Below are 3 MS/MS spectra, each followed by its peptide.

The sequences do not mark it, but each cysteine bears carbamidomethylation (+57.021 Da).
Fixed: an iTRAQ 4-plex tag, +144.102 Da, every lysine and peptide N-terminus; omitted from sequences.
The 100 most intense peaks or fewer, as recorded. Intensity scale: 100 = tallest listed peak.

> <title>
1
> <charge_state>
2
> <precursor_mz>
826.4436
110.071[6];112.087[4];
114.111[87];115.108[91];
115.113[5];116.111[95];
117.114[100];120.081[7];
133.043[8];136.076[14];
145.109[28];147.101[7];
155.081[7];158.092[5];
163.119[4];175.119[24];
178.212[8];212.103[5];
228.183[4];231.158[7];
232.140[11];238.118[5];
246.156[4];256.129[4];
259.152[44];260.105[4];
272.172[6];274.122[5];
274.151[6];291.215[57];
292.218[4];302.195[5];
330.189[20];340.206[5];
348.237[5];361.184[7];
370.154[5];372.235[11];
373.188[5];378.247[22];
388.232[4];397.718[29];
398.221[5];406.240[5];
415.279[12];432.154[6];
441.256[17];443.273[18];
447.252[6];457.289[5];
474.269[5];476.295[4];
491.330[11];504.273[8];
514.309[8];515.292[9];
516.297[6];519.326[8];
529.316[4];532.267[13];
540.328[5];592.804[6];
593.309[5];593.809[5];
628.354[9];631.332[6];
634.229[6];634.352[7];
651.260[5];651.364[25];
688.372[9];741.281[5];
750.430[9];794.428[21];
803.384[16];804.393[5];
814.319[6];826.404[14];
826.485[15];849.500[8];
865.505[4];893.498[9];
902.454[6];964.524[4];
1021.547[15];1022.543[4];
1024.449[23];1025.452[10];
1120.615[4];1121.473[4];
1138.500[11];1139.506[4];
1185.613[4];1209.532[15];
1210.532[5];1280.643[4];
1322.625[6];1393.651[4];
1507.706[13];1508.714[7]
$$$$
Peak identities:
reporter ion	114.11
reporter ion	115.11
reporter ion	115.11
reporter ion	116.11
reporter ion	117.11
imm(C(cam))	133.04
whole tag	145.11
a_1	231.16
b_1	259.15
y_1	291.22
y_1 13C	292.22
b_2	372.24
int. LCV	373.19
y_2	378.25
int. CVGD	432.15
y_3	491.33
a_3	504.27
b_3	532.27
b_4	631.33
y_4	651.36
y_5	750.43
b_6	803.38
b_6 13C	804.39
y_6	849.50
b_7	902.45
y_7	964.52
y_8	1021.55
y_8 13C	1022.54
y_9	1120.62
y_10	1280.64
Ranked matches:
#1 NLCVGDVVCLSK (confidence 0.99)

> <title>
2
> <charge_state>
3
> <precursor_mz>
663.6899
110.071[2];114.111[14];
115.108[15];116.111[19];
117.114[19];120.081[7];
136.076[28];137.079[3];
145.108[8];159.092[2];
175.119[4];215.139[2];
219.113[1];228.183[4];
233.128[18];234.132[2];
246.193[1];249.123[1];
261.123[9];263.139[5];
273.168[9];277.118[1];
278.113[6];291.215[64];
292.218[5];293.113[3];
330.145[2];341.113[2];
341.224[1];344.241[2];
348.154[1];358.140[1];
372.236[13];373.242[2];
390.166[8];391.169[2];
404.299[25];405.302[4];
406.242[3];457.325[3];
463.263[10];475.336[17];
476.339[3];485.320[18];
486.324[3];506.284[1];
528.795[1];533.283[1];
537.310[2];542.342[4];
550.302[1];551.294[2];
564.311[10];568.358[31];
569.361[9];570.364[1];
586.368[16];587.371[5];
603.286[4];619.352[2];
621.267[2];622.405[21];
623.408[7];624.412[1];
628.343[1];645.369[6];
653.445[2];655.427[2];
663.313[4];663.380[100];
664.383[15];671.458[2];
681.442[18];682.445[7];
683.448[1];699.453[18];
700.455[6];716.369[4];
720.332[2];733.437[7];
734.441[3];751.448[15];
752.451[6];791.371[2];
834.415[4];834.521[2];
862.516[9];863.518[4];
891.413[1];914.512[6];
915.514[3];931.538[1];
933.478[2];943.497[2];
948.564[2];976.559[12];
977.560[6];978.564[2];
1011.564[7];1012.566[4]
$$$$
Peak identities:
reporter ion	114.11
reporter ion	115.11
reporter ion	116.11
reporter ion	117.11
whole tag	145.11
y_1	175.12
b_5	603.29
y_11-H2O^2	628.34
b_6	716.37
y_7	834.42
y_8	933.48
b_8	943.50
Ranked matches:
#1 DGTGQLLNLVACESLVR (confidence 0.90)

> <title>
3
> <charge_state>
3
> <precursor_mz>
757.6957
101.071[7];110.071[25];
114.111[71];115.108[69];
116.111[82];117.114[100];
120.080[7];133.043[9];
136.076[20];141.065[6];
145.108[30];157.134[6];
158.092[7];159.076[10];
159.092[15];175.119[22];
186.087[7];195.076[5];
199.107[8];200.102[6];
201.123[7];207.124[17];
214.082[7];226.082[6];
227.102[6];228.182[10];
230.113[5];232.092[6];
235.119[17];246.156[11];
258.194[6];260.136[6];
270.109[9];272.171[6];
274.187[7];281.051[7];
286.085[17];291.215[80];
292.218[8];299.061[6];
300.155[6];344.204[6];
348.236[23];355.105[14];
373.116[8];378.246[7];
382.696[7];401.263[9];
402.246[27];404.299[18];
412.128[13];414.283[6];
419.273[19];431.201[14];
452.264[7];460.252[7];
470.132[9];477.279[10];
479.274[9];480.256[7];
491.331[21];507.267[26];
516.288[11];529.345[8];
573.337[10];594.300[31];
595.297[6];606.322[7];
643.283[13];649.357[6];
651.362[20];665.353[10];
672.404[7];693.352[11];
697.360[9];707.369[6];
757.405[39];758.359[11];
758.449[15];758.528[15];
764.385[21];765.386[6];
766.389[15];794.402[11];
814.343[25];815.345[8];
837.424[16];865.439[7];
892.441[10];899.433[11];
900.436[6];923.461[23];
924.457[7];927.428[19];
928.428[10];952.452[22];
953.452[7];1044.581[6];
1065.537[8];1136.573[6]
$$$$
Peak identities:
imm(Q)	101.07
reporter ion	114.11
reporter ion	115.11
reporter ion	116.11
reporter ion	117.11
imm(Y)	136.08
whole tag	145.11
imm(W)	159.09
int. AAS	230.11
y_1-NH3	274.19
y_1	291.22
y_1 13C	292.22
b_2	344.20
y_2	348.24
y_3-NH3	460.25
y_3	477.28
a_3	479.27
b_3	507.27
y_4	606.32
a_4	665.35
b_4	693.35
y_5	707.37
b_5	764.39
b_5 13C	765.39
y_6	794.40
y_7	865.44
b_6	892.44
Ranked matches:
#1 QAYWAQAEENAASTEEGK (confidence 0.99)

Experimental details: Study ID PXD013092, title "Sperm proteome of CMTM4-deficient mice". Sample organism: Mus musculus. Pooled sperm proteins reduced with DTT, alkylated with iodoacetamide, trypsin digested overnight, iTRAQ labelled; analysed on a Q Exactive. Conditions of this sample: material: sperm; itraq mix: Cmtm4 knockout and wild type. Protease used: trypsin. The instrument was Q Exactive.